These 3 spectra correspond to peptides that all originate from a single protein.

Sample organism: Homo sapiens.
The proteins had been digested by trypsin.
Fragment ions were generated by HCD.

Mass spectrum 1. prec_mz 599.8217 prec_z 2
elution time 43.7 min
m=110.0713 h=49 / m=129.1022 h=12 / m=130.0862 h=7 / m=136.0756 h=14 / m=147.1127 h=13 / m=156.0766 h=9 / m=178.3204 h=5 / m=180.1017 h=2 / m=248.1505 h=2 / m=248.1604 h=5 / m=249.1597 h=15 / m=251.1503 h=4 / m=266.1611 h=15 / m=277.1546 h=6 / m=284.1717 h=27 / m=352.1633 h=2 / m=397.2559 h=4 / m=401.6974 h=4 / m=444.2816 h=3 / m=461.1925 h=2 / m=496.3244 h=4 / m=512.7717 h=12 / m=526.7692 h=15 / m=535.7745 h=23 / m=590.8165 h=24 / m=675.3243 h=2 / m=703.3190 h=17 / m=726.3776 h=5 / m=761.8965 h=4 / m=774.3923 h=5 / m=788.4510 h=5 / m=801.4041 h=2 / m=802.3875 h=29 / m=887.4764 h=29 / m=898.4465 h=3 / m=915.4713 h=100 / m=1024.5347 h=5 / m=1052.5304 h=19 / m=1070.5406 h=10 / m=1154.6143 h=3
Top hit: C[+57.0215]SGRLEVLHK (very high, 99%)
Interpreted peaks: 110.0713 H immonium | 129.1022 y1-H2O | 130.0862 y1-NH3 | 147.1127 y1 | 251.1503 internal LH | 266.1611 y2-H2O | 284.1717 y2 | 352.1633 b6++ | 397.2559 y3 | 401.6974 b7++ | 461.1925 b4 | 496.3244 y4 | 526.7692 b9++ | 590.8165 parent-H2O++ | 675.3243 a6 | 703.3190 b6 | 774.3923 a7 | 802.3875 b7 | 887.4764 a8 | 898.4465 b8-NH3 | 915.4713 b8 | 1024.5347 a9 | 1052.5304 b9

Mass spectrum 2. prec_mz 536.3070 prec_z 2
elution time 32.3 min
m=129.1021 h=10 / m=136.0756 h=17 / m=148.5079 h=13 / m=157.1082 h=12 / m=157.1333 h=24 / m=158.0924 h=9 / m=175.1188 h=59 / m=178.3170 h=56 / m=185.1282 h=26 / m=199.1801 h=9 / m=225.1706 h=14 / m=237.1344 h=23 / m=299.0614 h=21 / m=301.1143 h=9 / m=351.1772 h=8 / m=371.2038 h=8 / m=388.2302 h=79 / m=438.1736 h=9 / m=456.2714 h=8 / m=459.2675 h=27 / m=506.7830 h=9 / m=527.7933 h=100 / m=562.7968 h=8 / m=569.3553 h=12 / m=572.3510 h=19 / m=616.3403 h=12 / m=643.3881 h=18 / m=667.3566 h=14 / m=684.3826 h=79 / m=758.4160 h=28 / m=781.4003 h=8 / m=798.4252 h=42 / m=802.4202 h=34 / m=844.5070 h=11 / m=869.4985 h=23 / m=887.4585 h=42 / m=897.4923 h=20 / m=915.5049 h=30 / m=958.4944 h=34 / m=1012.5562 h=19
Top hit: RIWLDNVR (very high, 99%)
Interpreted peaks: 157.1082 y1-H2O | 158.0924 y1-NH3 | 175.1188 y1 | 371.2038 y3-NH3 | 388.2302 y3 | 456.2714 b3 | 527.7933 parent-NH3++ | 569.3553 b4 | 616.3403 y5 | 667.3566 b5-NH3 | 684.3826 b5 | 781.4003 b6-NH3 | 798.4252 b6 | 802.4202 y6 | 869.4985 a7 | 897.4923 b7 | 915.5049 y7

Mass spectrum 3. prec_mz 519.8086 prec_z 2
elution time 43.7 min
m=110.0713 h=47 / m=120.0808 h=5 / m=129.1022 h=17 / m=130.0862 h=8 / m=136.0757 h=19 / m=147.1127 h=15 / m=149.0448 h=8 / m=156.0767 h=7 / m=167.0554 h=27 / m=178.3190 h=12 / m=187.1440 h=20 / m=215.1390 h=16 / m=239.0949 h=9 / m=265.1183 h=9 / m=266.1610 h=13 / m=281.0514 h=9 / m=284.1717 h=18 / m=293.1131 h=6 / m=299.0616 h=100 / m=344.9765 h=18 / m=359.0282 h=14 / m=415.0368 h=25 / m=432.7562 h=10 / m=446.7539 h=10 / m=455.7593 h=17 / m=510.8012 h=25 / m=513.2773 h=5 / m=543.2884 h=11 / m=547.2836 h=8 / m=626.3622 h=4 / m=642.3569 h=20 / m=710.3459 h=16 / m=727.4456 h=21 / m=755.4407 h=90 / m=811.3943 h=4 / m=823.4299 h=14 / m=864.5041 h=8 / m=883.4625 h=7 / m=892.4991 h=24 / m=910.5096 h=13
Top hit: SGRLEVLHK (very high, 98%)
Interpreted peaks: 110.0713 H immonium | 129.1022 y1-H2O | 130.0862 y1-NH3 | 147.1127 y1 | 266.1610 y2-H2O | 284.1717 y2 | 446.7539 b8++ | 510.8012 parent-H2O++ | 543.2884 b5 | 642.3569 b6 | 727.4456 a7 | 755.4407 b7 | 864.5041 a8 | 892.4991 b8

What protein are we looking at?
CD5 antigen-like (CD5L, O43866).

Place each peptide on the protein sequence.
CSGRLEVLHK (253-262), SGRLEVLHK (254-262), RIWLDNVR (307-314).

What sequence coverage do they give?
Coverage = 18/347 residues = 5%.